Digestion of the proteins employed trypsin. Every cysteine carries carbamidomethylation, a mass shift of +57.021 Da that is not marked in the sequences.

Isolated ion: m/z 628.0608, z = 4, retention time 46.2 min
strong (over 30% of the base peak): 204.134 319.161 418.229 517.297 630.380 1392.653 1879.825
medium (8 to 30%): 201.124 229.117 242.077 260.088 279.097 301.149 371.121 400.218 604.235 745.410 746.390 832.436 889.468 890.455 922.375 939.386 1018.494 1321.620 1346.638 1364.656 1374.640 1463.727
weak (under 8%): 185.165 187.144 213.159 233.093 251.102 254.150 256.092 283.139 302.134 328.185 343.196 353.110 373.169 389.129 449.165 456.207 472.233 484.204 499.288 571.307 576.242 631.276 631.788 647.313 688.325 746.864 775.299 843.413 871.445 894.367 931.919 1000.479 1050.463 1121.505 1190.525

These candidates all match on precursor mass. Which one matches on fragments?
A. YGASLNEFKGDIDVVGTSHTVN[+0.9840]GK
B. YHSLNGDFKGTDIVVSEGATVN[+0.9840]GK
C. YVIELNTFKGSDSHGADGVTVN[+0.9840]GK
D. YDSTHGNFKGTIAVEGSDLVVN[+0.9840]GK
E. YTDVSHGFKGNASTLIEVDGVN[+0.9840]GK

YDSTHGNFKGTIAVEGSDLVVN[+0.9840]GK, labeled D. b and y ions matched to peaks: 4 for A, 3 for B, 3 for C, 17 for D and 3 for E.

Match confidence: 99%
Assigned peaks:
185.165  int LV-CO
201.124  int VE-CO
204.134  y2
213.159  int LV
229.117  int VE
242.077  int GSD-H2O
251.102  a2
260.088  int GSD
279.097  b2
301.149  y3-H2O
302.134  y3-NH3
319.161  y3
328.185  int DLV
343.196  int GTIA
373.169  int VEGS
389.129  int EGSD
400.218  y4-H2O
418.229  y4
449.165  b4-H2O
517.297  y5
576.242  a5
604.235  b5
630.380  y6
688.325  b13-NH3²⁺
745.410  y7
775.299  b7
832.436  y8
871.445  y9-H2O
889.468  y9
894.367  a8
922.375  b8
931.919  b18-NH3²⁺
1018.494  y10
1050.463  b9
1190.525  b11-H2O
1321.620  b12
1364.656  a13
1374.640  b13-H2O
1392.653  b13
1879.825  b18